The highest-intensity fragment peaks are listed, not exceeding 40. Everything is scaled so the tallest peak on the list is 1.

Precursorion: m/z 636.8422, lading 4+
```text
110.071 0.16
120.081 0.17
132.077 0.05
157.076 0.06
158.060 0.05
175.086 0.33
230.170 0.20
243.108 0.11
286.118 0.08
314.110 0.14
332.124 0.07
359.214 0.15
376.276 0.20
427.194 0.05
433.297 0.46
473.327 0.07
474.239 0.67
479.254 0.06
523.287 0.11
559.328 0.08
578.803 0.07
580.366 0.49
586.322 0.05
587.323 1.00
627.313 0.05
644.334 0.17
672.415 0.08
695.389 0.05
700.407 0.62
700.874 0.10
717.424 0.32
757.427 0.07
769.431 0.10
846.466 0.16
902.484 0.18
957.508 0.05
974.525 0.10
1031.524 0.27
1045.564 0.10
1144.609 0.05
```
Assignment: [TMT6plex]-EDLIW[Oxidation]ELLNQAQEHFGK[TMT6plex], 0.75
Neutral mass: 2543.340 Da
Peak annotations: y1 +K[TMT6plex] (376.276), y2 +G (433.297), y3 +F (580.366), y4 +H (717.424), y5 +E (846.466), y6 +Q (974.525), y7 +A (1045.564), y7(2+) (523.287), y9(2+) +NQ (644.334), y10(2+) +L (700.874), y11(2+) +L (757.427), b1 +[TMT6plex]-E (359.214), b2 +D (474.239), b3 +L (587.323), b4 +I (700.407), b5 +W[Oxidation] (902.484), b6 +E (1031.524), b7 +L (1144.609), y6-NH3(2+) (479.254), y8-NH3(2+) (578.803), a3 (559.328), a4 (672.415), int. NQ (243.108), int. W[Oxidation]E (332.124), imm H (110.071), imm F (120.081), intact tag (230.170)

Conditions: Species of origin: Homo sapiens. Sample conditions: material: vitreous humor. Protease: trypsin. The fragmentation method was HCD, and the measurements were made on Orbitrap Exploris 480.